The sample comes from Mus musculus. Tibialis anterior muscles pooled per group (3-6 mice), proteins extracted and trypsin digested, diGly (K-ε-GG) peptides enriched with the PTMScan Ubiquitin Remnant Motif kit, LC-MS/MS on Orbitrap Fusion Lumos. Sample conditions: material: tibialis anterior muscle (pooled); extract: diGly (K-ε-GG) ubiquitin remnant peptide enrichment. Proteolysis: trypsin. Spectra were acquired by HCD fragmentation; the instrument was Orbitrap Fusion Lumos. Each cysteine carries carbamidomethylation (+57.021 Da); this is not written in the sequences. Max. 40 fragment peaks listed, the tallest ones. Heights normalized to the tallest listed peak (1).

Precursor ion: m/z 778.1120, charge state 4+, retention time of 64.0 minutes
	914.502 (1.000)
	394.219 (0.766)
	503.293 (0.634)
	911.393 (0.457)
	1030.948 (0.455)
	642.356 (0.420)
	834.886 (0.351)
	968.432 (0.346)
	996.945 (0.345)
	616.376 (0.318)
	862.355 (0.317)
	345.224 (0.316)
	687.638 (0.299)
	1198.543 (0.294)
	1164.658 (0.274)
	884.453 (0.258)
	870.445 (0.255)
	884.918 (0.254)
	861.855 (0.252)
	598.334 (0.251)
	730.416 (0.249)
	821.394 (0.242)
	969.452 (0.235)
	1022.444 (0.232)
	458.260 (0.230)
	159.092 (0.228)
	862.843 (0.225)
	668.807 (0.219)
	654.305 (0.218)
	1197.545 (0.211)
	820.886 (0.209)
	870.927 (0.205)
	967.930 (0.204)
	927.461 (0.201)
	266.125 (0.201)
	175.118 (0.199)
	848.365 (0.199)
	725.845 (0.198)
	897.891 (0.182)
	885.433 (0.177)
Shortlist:
#1 KAGHPFM[Oxidation]WNEHLGYVLTCPSNLGTGLR with a calcium ion in place of two protons (+37.947 Da) (unlocalised) | very low, 30%
#2 KAGHP[Oxidation]FMWNEHLGYVLTCPSNLGTGLR + a calcium ion in place of two protons (+37.947 Da) (site open) | very low, 5%
#3 another sequence or form | medium, 65%
Measured neutral mass: 3108.419 Da
Ions assigned (top candidate):
	914.502 (1.000) y9
	394.219 (0.766) b4
	503.293 (0.634) y5
	911.393 (0.457) b15^2
	1030.948 (0.455) n/a
	642.356 (0.420) n/a
	834.886 (0.351) n/a
	968.432 (0.346) b16^2 M+1
	996.945 (0.345) n/a
	616.376 (0.318) y6
	862.355 (0.317) b14^2 M+1
	345.224 (0.316) y3
	687.638 (0.299) n/a
	1198.543 (0.294) n/a
	1164.658 (0.274) n/a
	884.453 (0.258) n/a
	870.445 (0.255) n/a
	884.918 (0.254) n/a
	861.855 (0.252) b14^2
	598.334 (0.251) n/a
	730.416 (0.249) y7
	821.394 (0.242) n/a
	969.452 (0.235) n/a
	1022.444 (0.232) n/a
	458.260 (0.230) n/a
	159.092 (0.228) immonium W
	862.843 (0.225) n/a
	668.807 (0.219) n/a
	654.305 (0.218) n/a
	1197.545 (0.211) n/a
	820.886 (0.209) n/a
	870.927 (0.205) n/a
	967.930 (0.204) b16^2
	927.461 (0.201) n/a
	266.125 (0.201) internal AGH
	175.118 (0.199) y1
	848.365 (0.199) n/a
	725.845 (0.198) n/a
	897.891 (0.182) n/a
	885.433 (0.177) n/a